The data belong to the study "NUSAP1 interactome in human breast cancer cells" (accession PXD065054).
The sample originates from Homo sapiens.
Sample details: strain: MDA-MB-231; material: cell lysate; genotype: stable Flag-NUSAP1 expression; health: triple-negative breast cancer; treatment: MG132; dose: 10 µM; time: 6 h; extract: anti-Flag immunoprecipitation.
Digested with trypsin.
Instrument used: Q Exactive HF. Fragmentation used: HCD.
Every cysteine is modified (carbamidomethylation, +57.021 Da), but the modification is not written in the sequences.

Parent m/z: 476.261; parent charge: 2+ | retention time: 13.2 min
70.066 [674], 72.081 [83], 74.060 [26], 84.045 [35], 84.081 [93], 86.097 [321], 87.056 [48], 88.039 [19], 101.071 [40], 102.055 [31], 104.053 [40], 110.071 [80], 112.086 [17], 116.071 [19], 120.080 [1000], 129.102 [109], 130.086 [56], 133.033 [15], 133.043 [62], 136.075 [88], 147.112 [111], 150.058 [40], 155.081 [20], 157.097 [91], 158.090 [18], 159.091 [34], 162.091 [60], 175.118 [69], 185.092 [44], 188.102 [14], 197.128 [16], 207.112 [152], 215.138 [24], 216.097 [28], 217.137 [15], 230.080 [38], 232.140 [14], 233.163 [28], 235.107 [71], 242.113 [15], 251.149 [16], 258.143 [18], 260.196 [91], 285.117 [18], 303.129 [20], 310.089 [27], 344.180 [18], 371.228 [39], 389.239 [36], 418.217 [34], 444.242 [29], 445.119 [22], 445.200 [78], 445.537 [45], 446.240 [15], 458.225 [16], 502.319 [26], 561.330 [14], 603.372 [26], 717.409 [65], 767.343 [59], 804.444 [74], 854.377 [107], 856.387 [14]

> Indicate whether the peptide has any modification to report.
No, nothing to report.

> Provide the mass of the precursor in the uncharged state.
Result 950.507 Da; calc: (m/z − 1.00728) × 2.

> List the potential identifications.
FSNTLELK (0.99)

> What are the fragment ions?
74.06,immonium T
84.05,immonium E-H2O
84.08,immonium K-NH3
86.10,immonium L/I
87.06,immonium N
102.06,immonium E
120.08,immonium F
129.10,y1-H2O
130.09,y1-NH3
147.11,y1
188.10,int NT-CO
197.13,int TL-H2O
207.11,a2
215.14,int TL
216.10,int NT
235.11,b2
260.20,y2
285.12,int SNT-H2O
303.13,int SNT
344.18,int TLE
371.23,y3-H2O
389.24,y3
458.23,int NTLE
502.32,y4
603.37,y5
717.41,y6
804.44,y7

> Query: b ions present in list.
b2.

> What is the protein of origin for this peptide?
Unconventional myosin-Ie (MYO1E, Q12965), residues 873 to 880.

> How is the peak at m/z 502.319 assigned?
Ion y4 is the peak at m/z 502.319: the last 4 residues (LELK), charge 1+.

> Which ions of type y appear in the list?
y1, y2, y3, y4, y5, y6 and y7.